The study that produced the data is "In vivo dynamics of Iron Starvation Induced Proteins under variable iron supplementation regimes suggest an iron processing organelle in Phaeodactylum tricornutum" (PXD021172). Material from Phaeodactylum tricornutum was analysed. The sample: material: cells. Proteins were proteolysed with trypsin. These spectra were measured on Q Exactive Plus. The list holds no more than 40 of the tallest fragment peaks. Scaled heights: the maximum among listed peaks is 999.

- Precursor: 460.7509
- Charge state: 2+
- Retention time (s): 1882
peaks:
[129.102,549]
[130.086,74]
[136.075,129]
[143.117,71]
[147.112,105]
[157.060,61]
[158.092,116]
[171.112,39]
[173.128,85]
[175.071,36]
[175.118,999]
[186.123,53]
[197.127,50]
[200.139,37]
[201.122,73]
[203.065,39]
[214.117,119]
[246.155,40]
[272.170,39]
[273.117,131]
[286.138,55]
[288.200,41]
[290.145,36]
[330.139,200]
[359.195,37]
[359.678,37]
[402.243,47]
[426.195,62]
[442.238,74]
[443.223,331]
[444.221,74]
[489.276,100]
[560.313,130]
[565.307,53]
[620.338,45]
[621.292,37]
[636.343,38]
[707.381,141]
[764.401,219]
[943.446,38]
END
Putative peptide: [Carbamidomethyl]-VGFAGGLSR
Estimated confidence: 0.85
Alternative assignments: none
Modified residues: carbamidomethylation on the N-terminus
Precursor error: -0.3 ppm
Bond coverage: 5 of 8
Precursor neutral mass: 919.487 Da
Annotation: 175.118 y(1); 129.102 a(1); 764.401 y(8); 707.381 y(7); 560.313 y(6); 214.117 b(2); 158.092 y(1)-NH3; 489.276 y(5); 173.128 int(LS-CO); 201.122 int(LS); 143.117 int(GL-CO); 186.123 a(2); 171.112 int(GL)